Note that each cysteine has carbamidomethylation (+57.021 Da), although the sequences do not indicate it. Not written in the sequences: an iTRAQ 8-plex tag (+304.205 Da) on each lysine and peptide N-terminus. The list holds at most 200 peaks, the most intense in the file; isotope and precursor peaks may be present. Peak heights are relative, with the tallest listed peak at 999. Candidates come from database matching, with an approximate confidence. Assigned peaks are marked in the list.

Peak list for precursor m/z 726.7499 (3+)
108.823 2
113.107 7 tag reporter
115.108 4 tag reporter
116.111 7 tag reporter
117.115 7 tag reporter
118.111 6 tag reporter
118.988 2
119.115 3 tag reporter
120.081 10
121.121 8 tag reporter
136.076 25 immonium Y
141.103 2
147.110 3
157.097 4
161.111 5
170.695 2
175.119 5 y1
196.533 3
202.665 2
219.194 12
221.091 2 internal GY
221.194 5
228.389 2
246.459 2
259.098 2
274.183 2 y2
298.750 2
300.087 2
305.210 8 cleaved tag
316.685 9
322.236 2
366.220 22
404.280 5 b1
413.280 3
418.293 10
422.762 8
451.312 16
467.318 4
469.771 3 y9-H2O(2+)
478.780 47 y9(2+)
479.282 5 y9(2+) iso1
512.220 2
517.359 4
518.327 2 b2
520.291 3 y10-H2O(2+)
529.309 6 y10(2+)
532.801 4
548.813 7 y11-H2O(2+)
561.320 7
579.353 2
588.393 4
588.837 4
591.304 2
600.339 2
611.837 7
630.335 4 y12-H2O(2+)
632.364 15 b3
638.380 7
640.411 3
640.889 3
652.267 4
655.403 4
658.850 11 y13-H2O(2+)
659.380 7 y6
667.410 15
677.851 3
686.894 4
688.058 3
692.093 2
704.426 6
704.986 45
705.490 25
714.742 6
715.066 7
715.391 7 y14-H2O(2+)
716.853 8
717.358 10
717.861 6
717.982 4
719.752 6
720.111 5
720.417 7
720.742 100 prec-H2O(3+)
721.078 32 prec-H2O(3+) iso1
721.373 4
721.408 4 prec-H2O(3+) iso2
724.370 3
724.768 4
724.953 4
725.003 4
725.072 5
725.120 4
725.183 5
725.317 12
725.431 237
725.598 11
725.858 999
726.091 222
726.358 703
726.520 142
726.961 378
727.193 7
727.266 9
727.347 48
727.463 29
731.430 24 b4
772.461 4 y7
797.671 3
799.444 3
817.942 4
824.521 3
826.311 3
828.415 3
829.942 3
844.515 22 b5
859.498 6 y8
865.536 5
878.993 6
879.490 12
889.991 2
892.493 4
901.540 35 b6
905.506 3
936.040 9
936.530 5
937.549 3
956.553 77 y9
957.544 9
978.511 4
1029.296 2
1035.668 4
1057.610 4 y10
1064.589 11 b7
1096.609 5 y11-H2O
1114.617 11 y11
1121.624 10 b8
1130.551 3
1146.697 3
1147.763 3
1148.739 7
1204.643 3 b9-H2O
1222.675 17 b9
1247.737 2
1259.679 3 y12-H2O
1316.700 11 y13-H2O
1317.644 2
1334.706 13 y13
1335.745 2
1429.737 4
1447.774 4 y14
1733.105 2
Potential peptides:
#1 VNNVLGYGTPSLNSLAVR: 90%
Modified residues: only the fixed ones | Chemical formula: C89[13C]7H160N27[15N]O29 | Monoisotopic mass: 2177.2111 Da | Precursor mass error: +7.7 ppm | Share of listed intensity explained: 15% | Bond coverage: 14 of 17 | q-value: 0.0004 | Protein: Uncharacterized protein (PHATRDRAFT_33907, B7FU72) | Position in protein: 91-108 | Species: Phaeodactylum tricornutum | Observed mass: 2177.228 Da

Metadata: Origin (species): Phaeodactylum tricornutum. Sample conditions: material: cells. Proteins were digested with trypsin. Spectra were acquired on LTQ Orbitrap Velos.